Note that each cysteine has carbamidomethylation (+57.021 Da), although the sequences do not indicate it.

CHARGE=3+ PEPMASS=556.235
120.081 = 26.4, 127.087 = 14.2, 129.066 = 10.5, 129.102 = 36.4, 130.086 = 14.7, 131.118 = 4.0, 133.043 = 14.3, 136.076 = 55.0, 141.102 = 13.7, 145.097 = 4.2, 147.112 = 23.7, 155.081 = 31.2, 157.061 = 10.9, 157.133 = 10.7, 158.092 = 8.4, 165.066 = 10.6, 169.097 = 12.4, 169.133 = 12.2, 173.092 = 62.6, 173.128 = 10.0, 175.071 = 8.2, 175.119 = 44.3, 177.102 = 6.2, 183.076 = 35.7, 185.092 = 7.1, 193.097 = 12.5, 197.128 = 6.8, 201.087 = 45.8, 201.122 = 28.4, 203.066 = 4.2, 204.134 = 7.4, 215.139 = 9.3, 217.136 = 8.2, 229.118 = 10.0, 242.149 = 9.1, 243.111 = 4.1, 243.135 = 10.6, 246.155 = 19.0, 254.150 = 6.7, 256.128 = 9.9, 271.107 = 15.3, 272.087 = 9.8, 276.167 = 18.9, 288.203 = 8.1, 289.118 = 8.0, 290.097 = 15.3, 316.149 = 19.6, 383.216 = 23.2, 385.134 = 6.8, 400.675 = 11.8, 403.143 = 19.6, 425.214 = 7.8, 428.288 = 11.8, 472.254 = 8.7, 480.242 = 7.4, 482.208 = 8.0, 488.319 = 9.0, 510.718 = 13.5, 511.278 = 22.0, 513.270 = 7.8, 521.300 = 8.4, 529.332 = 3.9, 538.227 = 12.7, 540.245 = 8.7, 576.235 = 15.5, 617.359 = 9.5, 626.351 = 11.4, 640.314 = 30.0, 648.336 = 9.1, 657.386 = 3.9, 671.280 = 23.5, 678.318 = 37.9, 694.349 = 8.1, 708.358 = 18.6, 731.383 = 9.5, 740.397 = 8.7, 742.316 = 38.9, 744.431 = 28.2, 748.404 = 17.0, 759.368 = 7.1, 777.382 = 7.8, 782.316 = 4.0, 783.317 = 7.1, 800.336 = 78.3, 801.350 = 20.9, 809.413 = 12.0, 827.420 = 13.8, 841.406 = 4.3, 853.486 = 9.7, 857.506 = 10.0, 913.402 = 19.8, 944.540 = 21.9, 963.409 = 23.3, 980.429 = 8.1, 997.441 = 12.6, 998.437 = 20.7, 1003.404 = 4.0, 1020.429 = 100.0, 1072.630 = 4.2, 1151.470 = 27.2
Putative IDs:
1. [+42.0106]-ASSDLMGYCEQHAR, 0.85
PTMs: acetylation on the N-terminus | Formula: C67H103N21O25S2 | Bonds covered: 10 of 13 | Taxon: Mus musculus
Assignments: C(cam) immonium at 133.04, Y immonium at 136.08, SS-H2O internal at 157.06, y1-NH3+ at 158.09, a2+ at 173.09, SS internal at 175.07, y1+ at 175.12, b2-H2O+ at 183.08, b2+ at 201.09, DL-CO internal at 201.12, SD internal at 203.07, DL internal at 229.12, y2+ at 246.16, SSD-H2O internal at 272.09, SSD internal at 290.10, SDL internal at 316.15, y3+ at 383.22, b4-H2O+ at 385.13, y6++ at 400.68, b4+ at 403.14, y7++ at 482.21, y8++ at 510.72, y9++ at 576.24, y5+ at 640.31, y6-NH3+ at 783.32, y7+ at 963.41, y8-NH3+ at 1003.40, y8+ at 1020.43, y9+ at 1151.47

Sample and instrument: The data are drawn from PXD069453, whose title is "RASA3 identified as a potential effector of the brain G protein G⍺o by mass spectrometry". The sample material stems from Mus musculus. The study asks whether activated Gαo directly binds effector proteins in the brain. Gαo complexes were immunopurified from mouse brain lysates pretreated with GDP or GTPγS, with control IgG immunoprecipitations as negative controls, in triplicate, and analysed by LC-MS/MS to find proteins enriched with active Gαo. Experimental condition: material: whole brain lysate immunoprecipitate; treatment: anti-Gαo IP, GDP; dose: 100 µM nucleotide; extract: gel plug in-gel tryptic digest. enzyme=trypsin. Instrument and fragmentation method: Q Exactive Plus, HCD.